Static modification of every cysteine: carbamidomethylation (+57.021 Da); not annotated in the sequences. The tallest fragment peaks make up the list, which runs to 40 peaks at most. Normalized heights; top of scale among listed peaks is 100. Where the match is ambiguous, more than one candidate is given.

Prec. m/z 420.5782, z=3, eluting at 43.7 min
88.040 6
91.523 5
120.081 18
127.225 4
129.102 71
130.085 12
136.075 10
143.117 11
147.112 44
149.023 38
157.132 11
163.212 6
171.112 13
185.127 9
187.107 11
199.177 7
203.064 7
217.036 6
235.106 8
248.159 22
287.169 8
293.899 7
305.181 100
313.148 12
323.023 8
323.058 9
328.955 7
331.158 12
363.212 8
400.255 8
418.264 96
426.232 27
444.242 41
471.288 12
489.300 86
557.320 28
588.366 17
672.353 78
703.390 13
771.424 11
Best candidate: SDKIIDVALGTK - 99%
Modifications: none
Molecular formula: C55H98N14O19
Calculated monoisotopic mass: 1258.7133 Da
Precursor error: -0.4 ppm
From protein: Uncharacterized protein (GSPATT00001876001, A0D718)
Residues: 65-76
Taxon: Paramecium tetraurelia
Precursor neutral mass: 1258.713 Da
Residues whose order the peaks leave open: S1-D2
Fragment matches: {"immonium D": 88.040, "y1-H2O": 129.102, "y1-NH3": 130.085, "int(VA-CO)": 143.117, "y1": 147.112, "int(AL-CO)": 157.132, "int(VA)": 171.112, "int(AL)": 185.127, "b2": 203.064, "y2": 248.159, "y3-H2O": 287.169, "y3": 305.181, "b3-H2O": 313.148, "b3": 331.158, "y4-H2O": 400.255, "y4": 418.264, "b4-H2O": 426.232, "b4": 444.242, "y5-H2O": 471.288, "y5": 489.300, "b5": 557.320, "y6": 588.366, "b6": 672.353, "y7": 703.390, "b7": 771.424}

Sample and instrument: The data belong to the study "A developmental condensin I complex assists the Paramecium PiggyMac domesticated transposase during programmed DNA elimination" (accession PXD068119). This one is from Paramecium tetraurelia. Digest: trypsin. The mass spectrometer was timsTOF Pro 2.